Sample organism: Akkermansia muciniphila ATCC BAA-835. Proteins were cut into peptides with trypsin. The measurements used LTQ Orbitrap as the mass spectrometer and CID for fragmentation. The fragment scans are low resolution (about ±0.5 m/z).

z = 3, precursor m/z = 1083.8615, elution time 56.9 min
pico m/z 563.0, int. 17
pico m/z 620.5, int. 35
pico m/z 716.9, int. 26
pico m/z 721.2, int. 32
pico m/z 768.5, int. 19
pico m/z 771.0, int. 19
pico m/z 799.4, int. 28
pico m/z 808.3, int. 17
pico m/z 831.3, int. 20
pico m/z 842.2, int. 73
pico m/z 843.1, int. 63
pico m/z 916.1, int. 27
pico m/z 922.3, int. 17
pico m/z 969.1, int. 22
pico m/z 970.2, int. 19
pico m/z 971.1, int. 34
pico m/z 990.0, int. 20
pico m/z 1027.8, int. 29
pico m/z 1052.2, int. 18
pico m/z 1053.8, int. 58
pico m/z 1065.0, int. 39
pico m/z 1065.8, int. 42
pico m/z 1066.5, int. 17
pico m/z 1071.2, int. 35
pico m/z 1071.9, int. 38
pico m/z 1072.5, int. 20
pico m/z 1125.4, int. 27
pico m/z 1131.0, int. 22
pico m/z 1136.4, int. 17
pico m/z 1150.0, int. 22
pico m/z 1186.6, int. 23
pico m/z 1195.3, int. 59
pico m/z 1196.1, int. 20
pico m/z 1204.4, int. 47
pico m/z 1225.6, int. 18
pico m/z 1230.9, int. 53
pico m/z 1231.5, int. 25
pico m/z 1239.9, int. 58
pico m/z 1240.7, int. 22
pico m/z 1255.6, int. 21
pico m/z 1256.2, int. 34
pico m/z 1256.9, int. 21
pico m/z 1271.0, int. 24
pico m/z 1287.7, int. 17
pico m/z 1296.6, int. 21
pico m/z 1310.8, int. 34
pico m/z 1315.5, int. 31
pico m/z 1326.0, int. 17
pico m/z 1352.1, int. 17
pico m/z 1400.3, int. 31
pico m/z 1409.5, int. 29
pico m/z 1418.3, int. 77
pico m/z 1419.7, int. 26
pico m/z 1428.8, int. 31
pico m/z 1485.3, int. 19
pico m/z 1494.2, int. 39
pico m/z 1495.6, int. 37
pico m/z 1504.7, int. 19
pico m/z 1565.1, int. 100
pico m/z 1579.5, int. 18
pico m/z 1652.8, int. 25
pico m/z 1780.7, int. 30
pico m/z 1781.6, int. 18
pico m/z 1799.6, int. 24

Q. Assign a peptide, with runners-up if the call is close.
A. AAVTADEIAETAQFFSFGTNDLTQTGLGMSR [90%]

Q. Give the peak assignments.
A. 1418.3 (y26²⁺ or b14); 842.2 (b9); 1053.8 (y19²⁺); 1239.9 (y23²⁺); 1204.4 (y22²⁺); 971.1 (b10); 1256.2 (b24-H2O²⁺); 721.2 (y7); 1428.8 (b28²⁺); 1315.5 (b25²⁺); 1400.3 (b27²⁺); 1409.5 (y26-H2O²⁺); 799.4 (y15²⁺); 916.1 (y17²⁺); 1125.4 (b12-H2O); 1652.8 (b16); 1799.6 (b17); 1131.0 (y21-H2O²⁺); 1296.6 (y24²⁺); 1072.5 (b11); 990.0 (y18²⁺); 831.3 (y8-H2O); 1504.7 (y28²⁺); 771.0 (b8); 563.0 (y5); 1352.1 (y25-H2O²⁺)

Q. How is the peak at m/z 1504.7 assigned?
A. The m/z 1504.7 peak is y28²⁺, meaning the last 28 residues (TADEIAETAQFFSFGTNDLTQTGLGMSR), charge 2+.

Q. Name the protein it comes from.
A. Pyruvate, phosphate dikinase (Amuc_1974, B2UNS1), residues 789 to 819.

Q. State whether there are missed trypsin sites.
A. None.

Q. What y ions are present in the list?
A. y5, y7, y15, y17, y18, y19, y22, y23, y24 and y28.